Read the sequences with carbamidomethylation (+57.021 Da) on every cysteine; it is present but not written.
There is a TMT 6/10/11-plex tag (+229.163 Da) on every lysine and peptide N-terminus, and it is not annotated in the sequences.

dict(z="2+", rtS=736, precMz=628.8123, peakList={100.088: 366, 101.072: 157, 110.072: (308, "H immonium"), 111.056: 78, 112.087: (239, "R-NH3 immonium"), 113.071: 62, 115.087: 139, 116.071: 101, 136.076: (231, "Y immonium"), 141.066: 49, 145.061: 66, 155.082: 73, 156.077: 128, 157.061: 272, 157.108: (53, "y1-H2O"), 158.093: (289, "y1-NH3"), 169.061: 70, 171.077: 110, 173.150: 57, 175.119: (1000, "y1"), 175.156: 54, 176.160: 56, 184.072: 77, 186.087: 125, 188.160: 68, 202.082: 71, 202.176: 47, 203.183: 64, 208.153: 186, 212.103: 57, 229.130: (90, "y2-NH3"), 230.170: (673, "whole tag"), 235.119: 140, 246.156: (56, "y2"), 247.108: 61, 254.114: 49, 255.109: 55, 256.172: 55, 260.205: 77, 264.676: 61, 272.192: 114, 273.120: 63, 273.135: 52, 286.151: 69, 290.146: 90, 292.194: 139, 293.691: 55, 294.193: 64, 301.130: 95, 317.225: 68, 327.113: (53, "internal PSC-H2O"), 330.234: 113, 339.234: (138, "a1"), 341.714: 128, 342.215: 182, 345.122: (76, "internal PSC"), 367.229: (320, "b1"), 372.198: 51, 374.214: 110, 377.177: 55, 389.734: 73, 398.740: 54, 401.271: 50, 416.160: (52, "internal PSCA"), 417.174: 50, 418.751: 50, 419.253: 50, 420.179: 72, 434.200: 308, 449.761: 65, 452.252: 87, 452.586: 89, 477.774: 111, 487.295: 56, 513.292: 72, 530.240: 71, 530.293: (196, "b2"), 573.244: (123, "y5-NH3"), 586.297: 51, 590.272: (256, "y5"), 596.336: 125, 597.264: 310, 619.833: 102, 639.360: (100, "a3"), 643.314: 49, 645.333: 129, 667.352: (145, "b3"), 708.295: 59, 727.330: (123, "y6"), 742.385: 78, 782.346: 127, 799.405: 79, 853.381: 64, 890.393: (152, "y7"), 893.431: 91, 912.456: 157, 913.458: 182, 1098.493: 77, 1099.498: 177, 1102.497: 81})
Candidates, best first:
- HYHPSCAR (confidence 95%)
Mods: only the fixed ones
Elemental formula: C51[13C]4H82N17[15N]O14S
Monoisotopic mass: 1255.6083 Da
Precursor error: +1.4 ppm
Share of listed intensity explained: 38%

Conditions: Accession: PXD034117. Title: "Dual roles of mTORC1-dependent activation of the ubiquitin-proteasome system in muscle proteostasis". The sample material stems from Mus musculus. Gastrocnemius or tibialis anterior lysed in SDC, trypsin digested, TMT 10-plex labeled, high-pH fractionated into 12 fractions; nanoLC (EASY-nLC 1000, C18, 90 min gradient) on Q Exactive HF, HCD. Sample details: material: skeletal muscle. enzyme=trypsin. Instrument used: Q Exactive HF.